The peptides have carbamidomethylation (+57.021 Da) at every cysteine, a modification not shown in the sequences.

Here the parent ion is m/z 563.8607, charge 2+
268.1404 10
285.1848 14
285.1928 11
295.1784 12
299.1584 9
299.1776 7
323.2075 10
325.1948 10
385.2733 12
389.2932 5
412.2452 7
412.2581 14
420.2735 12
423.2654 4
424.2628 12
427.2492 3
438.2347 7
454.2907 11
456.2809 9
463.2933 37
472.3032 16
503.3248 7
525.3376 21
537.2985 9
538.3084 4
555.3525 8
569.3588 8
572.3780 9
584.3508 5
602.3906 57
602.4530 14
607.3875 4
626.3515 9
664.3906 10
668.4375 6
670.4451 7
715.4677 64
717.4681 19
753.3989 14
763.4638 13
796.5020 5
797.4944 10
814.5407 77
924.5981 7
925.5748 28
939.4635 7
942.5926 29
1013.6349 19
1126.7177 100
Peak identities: a3 285.1928; b3-H2O 295.1784; b4 412.2581; int IVDK 456.2809; y8-NH3²⁺ 463.2933; y4 503.3248; b5 525.3376; p-NH3²⁺ 555.3525; y5 602.3906; b6-NH3 607.3875; y6 715.4677; y7 814.5407; y8-H2O 924.5981; y8-NH3 925.5748; y8 942.5926; y9 1013.6349; p 1126.7177
Peptide call: LAQVIVDKIK [99%]
Modifications: none
Formula: C52H95N13O14
Explained intensity: 63%
Backbone bonds with an ion: 6 of 9
Neutral mass: 1125.707 Da
Order not shown by the fragments: D7-K10

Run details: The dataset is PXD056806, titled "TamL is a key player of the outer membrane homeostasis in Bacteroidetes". Organism: Flavobacterium johnsoniae. Recorded for this sample: medium: CYE medium. The peptides result from digestion with trypsin. Mass spectrometer used: timsTOF Pro.